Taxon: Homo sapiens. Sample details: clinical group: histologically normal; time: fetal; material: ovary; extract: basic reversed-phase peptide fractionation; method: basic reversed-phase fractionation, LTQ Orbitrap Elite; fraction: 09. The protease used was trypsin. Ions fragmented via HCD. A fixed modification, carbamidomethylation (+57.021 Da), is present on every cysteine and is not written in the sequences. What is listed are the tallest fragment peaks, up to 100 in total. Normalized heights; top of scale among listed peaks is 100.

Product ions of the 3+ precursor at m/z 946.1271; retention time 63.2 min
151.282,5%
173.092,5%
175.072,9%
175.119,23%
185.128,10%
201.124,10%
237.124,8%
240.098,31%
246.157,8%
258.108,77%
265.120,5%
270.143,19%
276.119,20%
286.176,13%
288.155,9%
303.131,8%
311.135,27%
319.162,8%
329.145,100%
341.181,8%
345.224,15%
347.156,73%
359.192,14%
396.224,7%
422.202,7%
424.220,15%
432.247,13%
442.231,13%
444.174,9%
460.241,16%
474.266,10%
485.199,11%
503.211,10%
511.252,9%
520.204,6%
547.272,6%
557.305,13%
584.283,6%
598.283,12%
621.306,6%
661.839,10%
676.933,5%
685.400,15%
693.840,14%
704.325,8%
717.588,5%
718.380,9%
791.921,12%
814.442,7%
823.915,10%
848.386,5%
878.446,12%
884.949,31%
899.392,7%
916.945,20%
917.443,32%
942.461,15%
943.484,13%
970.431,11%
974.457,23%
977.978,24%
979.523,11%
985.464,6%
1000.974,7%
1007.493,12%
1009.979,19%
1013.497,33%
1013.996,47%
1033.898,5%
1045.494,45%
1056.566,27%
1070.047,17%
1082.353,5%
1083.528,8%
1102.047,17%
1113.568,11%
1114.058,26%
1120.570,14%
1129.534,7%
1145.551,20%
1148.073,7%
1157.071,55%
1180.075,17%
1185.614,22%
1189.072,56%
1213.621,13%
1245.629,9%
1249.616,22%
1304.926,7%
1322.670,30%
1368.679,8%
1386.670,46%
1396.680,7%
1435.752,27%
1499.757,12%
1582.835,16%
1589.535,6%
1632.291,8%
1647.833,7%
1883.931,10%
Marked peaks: y1 +R at 175.119 | y2 +A at 246.157 | y3 +V at 345.224 | y4 +E at 474.266 | y5 +M(ox) at 621.306 | y7 +EK at 878.446 | y8 +E at 1007.493 | y9 +L at 1120.570 | y10 +E at 1249.616 | y11 +H at 1386.670 | y11++ at 693.840 | y12 +L at 1499.757 | y13++ +F at 823.915 | y15++ +GE at 916.945 | y16++ +D at 974.457 | y17++ +A at 1009.979 | y18++ +A at 1045.494 | y19++ +I at 1102.047 | y20++ +S at 1145.551 | y21++ +S at 1189.072 | y22++ +I at 1245.629 | b2 +SS at 175.072 | b3 +T at 276.119 | b4 +A at 347.156 | b5 +I at 460.241 | b6 +S at 547.272 | y5-CH4SO at 557.305 | y6-CH4SO at 685.400 | y7-CH4SO at 814.442 | y8-CH4SO at 943.484 | y9-CH4SO at 1056.566 | y10-CH4SO at 1185.614 | y11-CH4SO at 1322.670 | y11-CH4SO++ at 661.839 | y12-CH4SO at 1435.752 | y13-CH4SO++ at 791.921 | y15-CH4SO++ at 884.949 | y16-CH4SO++ at 942.461 | y17-CH4SO++ at 977.978 | y17-H2O++ at 1000.974 | y18-CH4SO++ at 1013.497 | y19-CH4SO++ at 1070.047 | y21-CH4SO++ at 1157.071 | y21-H2O++ at 1180.075 | y22-CH4SO++ at 1213.621 | b3-H2O at 258.108 | b4-H2O at 329.145 | b5-H2O at 442.231 | a4 at 319.162 | a5 at 432.247 | internal TA at 173.092 | internal AI at 185.128 | internal IS at 201.124 | internal ISS-H2O at 270.143 | internal TAI at 286.176 | internal ISS at 288.155 | internal AISS at 359.192 | y15++ isotope at 917.443 | y18-CH4SO++ isotope at 1013.996
Best match: SSTAISSIAADGEFLHELEEKM(ox)EVAR, 99%
PTMs: oxidation on M22
Chemical formula: C120H194N32O45S
Error: -0.1 ppm
From protein: Nuclear pore complex protein Nup155 (NUP155, O75694)
Protein positions: 1127-1152
Order not fixed by the main ion series: G12-E13, E20-K21